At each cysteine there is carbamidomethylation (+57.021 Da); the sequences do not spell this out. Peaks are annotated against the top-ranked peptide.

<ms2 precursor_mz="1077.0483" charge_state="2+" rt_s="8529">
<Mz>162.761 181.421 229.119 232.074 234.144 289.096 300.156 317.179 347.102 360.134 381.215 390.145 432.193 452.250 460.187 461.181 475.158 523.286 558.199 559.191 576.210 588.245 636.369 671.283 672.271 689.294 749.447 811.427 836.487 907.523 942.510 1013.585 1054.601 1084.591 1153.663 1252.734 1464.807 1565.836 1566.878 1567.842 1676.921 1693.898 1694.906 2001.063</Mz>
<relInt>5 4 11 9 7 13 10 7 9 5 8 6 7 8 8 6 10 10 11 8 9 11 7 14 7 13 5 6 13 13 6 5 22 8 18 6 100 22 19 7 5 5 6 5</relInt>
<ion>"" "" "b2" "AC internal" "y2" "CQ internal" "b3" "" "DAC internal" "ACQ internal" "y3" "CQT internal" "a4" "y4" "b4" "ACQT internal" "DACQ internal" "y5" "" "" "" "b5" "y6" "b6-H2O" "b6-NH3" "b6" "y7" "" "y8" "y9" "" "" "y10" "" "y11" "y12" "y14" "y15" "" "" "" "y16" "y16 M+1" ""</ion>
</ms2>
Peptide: IDACQTPDVVFASILAAFSK
Probability correct: 0.99
Could also be: none
Share of listed intensity explained: 79%
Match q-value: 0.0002
Precursor neutral mass: 2152.082 Da
Cleavage: one end was not made by the enzyme
Residues the ladder does not order: I1-D2, P7-D8, S19-K20

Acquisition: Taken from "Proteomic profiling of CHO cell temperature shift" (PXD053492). Organism(s): Cricetulus griseus. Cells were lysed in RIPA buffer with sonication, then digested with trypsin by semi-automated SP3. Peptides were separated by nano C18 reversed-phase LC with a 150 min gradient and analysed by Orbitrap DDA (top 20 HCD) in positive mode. Proteins were subjected to digestion with trypsin. Acquisition: HCD on Orbitrap Eclipse.